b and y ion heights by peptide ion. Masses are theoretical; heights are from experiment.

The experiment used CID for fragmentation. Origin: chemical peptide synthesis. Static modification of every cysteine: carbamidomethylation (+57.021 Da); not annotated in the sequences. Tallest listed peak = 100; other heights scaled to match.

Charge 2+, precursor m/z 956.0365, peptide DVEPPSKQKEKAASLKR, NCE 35
303.214 1 y2
416.298 1 y3
441.198 1 b4
441.222 1 b8++
503.330 1 y4
505.269 1 b9++
515.822 1 y9++
538.251 1 b5
574.367 2 y5
625.283 1 b6
633.838 1 b11++
645.404 4 y6
687.415 3 y12++
735.941 3 y13++
748.391 1 b14++
753.378 1 b7
773.499 5 y7
784.468 100 y14++
848.989 3 y15++
868.981 2 b16++
881.436 6 b8
898.523 32 y16++
902.542 11 y8
1009.531 1 b9
1030.637 4 y9
1138.574 1 b10
1158.695 4 y10
1286.790 2 y11
1373.822 1 y12
1408.743 2 b13
1470.875 2 y13
1567.928 3 y14
1608.859 1 b15
1696.970 1 y15
1736.954 5 b16

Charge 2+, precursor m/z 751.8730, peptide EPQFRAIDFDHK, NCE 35
227.103 1 b2
284.172 28 y2
355.161 1 b3
365.188 1 b6++
399.199 2 y3
423.211 1 y7++
479.243 1 b8++
501.262 1 y8++
502.230 1 b4
546.267 37 y4
574.796 2 y9++
610.291 2 b10++
638.825 6 y10++
658.331 4 b5
661.294 7 y5
678.820 63 b11++
687.352 100 y11++
729.368 10 b6
774.378 1 y6
842.452 4 b7
845.415 3 y7
957.479 57 b8
1001.516 1 y8
1104.547 4 b9
1148.585 1 y9
1219.574 77 b10
1276.643 1 y10
1356.633 5 b11
1373.696 1 y11

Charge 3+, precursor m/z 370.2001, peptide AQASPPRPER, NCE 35
175.119 1 y1
200.103 11 b2
201.111 2 y3++
271.140 2 b3
279.161 1 y4++
304.162 1 y2
327.688 1 y5++
354.693 1 b7++
376.214 3 y6++
401.214 1 y3
403.219 1 b8++
419.730 12 y7++
455.225 100 b5
455.249 100 y8++
467.741 1 b9++
519.278 1 y9++
654.368 1 y5
751.421 1 y6

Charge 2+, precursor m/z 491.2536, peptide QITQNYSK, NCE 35
147.113 40 y1
234.145 14 y2
242.150 3 b2
256.129 2 y4++
370.682 14 y6++
397.208 13 y3
427.224 24 y7++
511.251 3 y4
585.299 7 b5
639.310 4 y5
740.357 12 y6
835.394 100 b7
853.441 16 y7

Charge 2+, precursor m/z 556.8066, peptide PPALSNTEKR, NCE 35
175.119 11 y1
195.113 1 b2
266.150 4 b3
303.214 37 y2
324.177 1 y5++
379.234 8 b4
424.235 4 y7++
432.257 3 y3
459.754 7 y8++
466.266 3 b5
469.751 3 b9++
508.280 100 y9++
533.304 8 y4
580.309 2 b6
647.347 4 y5
681.357 1 b7
734.379 16 y6
810.399 31 b8
847.463 9 y7
918.500 11 y8
938.494 19 b9
1015.553 11 y9

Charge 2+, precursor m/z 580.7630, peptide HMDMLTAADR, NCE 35
175.119 3 y1
269.107 30 b2
290.146 1 y2
323.680 1 y6++
361.183 3 y3
365.157 1 b6++
384.134 9 b3
389.200 1 y7++
400.675 1 b7++
432.220 5 y4
436.194 1 b8++
493.707 1 b9++
512.234 1 y9++
515.174 8 b4
533.268 18 y5
628.258 11 b5
646.352 15 y6
729.306 3 b6
777.392 27 y7
800.343 3 b7
871.380 3 b8
892.419 100 y8
986.407 11 b9
1023.460 41 y9

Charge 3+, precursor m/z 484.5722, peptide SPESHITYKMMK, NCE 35
147.113 4 y1
185.092 18 b2
205.101 1 y3++
269.616 4 b5++
278.153 3 y2
314.135 8 b3
326.158 6 b6++
350.680 4 y5++
376.682 10 b7++
401.167 15 b4
401.204 15 y6++
409.194 9 y3
457.746 18 y7++
458.214 14 b8++
522.261 4 b9++
526.275 19 y8++
537.289 5 y4
538.226 39 b5
569.791 54 y9++
587.782 13 b10++
634.312 100 y10++
651.310 10 b6
653.302 36 b11++
682.839 66 y11++
700.352 17 y5
752.357 3 b7
801.400 27 y6
914.484 6 y7
915.421 5 b8
1043.516 1 b9
1051.543 1 y8
1138.575 1 y9
1174.556 1 b10

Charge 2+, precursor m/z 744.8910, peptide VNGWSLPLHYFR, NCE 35
214.119 1 b2
271.140 3 b3
322.187 4 y2
457.219 2 b4
473.269 2 y7++
485.251 14 y3
502.769 1 b9++
516.785 2 y8++
544.251 3 b5
584.301 1 b10++
609.825 20 y9++
622.310 15 y4
638.335 25 y10++
657.336 6 b6
695.357 16 y11++
735.394 47 y5
754.388 1 b7
832.446 100 y6
867.472 1 b8
945.531 18 y7
1004.531 9 b9
1032.562 42 y8
1167.595 7 b10
1218.642 2 y9
1275.663 5 y10
1314.663 3 b11

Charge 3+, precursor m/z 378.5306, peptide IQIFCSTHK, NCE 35
147.113 4 y1
193.113 1 y3++
242.150 23 b2
284.172 2 y2
316.645 3 y5++
355.234 4 b3
385.219 2 y3
390.179 9 y6++
446.721 100 y7++
472.251 9 y4
494.239 3 b8++
502.302 67 b4
510.750 42 y8++
632.282 7 y5
779.350 2 y6
892.435 1 y7

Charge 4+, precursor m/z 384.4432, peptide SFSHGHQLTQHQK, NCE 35
138.082 1 y3+++
138.089 1 y2++
147.113 1 y1
214.450 1 y5+++
230.103 1 b4++
235.108 6 b2
252.145 1 y6+++
270.648 1 y4++
275.171 1 y2
294.831 1 y7+++
298.812 1 b8+++
321.172 3 y5++
322.140 1 b3
327.143 3 b6++
332.495 1 b9+++
340.518 1 y8+++
359.525 4 y9+++
375.181 1 b10+++
377.714 2 y6++
391.172 1 b7++
405.211 8 y10+++
412.230 3 y3
420.867 1 b11+++
434.222 100 y11+++
441.743 3 y7++
447.714 1 b8++
459.199 1 b4
463.553 3 b12+++
483.244 13 y12+++
498.238 1 b9++
510.273 1 y8++
516.220 1 b5
538.783 6 y9++
540.289 2 y4
562.268 1 b10++
607.313 1 y10++
630.797 1 b11++
641.337 2 y5
650.829 1 y11++
653.279 1 b6
754.421 1 y6
781.338 1 b7
882.479 1 y7
894.422 1 b8